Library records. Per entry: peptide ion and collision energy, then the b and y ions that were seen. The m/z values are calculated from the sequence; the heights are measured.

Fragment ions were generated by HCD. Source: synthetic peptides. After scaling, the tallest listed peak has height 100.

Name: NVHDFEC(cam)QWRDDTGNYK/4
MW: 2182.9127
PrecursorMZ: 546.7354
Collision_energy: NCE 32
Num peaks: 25
147.113 24 y(1)
214.119 2 b(2)
310.176 20 y(2)
351.178 9 b(3)
371.661 7 b(6)++
424.219 5 y(3)
451.677 2 b(7)++
466.204 24 b(4)
481.241 20 y(4)
481.542 5 y(11)+++
484.725 15 y(8)++
577.765 100 y(9)++
582.288 23 y(5)
613.273 22 b(5)
641.794 54 y(10)++
657.608 7 y(15)+++
697.315 6 y(6)
721.810 53 y(11)++
742.315 33 b(6)
744.310 2 b(11)++
786.331 3 y(12)++
812.342 6 y(7)
859.865 6 y(13)++
917.378 6 y(14)++
1019.411 2 b(16)++

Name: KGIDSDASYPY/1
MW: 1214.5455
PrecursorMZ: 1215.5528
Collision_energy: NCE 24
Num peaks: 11
279.134 3 y(2)
414.235 6 b(4)
442.197 1 y(3)
501.267 2 b(5)
616.294 10 b(6)
687.331 10 b(7)
774.363 14 b(8)
802.325 1 y(7)
937.426 100 b(9)
1034.479 4 b(10)
1087.458 1 y(10)

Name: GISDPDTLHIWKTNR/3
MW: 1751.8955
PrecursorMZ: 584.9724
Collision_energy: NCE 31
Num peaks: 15
171.113 14 b(2)
175.119 2 y(1)
258.145 3 b(3)
390.210 5 y(3)
477.767 5 y(7)++
518.305 7 y(4)
584.833 18 y(9)++
642.346 6 y(10)++
690.873 100 y(11)++
704.384 20 y(5)
748.386 6 y(12)++
791.902 44 y(13)++
817.468 12 y(6)
954.527 19 y(7)
1067.611 3 y(8)